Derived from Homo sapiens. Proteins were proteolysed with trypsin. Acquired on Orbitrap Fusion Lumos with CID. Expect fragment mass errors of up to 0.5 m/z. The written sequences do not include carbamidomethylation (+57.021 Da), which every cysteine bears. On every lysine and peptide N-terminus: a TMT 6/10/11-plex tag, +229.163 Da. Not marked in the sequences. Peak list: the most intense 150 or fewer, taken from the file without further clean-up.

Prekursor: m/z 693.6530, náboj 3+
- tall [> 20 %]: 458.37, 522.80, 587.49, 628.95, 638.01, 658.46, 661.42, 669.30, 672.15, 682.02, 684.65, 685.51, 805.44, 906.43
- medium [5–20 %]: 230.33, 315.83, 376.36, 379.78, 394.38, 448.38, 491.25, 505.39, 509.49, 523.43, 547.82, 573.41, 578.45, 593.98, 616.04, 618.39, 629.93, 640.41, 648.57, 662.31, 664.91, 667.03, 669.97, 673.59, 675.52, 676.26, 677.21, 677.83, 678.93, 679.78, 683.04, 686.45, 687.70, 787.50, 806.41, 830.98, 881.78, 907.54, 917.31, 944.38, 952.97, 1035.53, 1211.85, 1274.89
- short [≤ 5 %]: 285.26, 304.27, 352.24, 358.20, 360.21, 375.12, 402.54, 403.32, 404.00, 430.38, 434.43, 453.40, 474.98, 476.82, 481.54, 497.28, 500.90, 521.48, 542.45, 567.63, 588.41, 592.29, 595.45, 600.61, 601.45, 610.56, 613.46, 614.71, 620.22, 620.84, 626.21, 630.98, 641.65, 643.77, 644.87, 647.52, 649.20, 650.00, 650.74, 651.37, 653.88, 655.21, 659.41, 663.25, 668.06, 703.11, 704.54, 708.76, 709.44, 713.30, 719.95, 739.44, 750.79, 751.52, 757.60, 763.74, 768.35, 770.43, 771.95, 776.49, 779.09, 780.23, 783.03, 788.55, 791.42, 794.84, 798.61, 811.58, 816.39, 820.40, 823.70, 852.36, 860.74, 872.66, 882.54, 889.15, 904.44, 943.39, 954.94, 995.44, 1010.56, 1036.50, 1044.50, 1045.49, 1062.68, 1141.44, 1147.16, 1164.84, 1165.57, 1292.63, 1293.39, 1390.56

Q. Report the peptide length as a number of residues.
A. Number of residues: 15.

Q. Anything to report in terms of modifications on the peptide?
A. The answer is no.

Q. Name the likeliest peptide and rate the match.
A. QYHEQEETPEMMAAR (very strong, 99%)

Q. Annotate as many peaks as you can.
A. 448.38 -> y4; 805.44 -> y7 +PEM; 906.43 -> y8 +T; 1035.53 -> y9 +E; 1292.63 -> y11 +QE; 358.20 -> b1 +Q; 658.46 -> b3 +YH; 787.50 -> b4 +E; 458.37 -> b5++ +Q; 1044.50 -> b6 +E; 522.80 -> b6++; 587.49 -> b7++ +E; 638.01 -> b8++ +T; 881.78 -> b12++; 640.41 -> b3-H2O; 628.95 -> b8-H2O++; 394.38 -> b4++ or y7-H2O++; 687.70 -> parent-H2O+++; 659.41 -> b3 13C; 788.55 -> b4 13C; 806.41 -> y7 13C; 907.54 -> y8 13C; 1036.50 -> y9 13C; 1045.49 -> b6 13C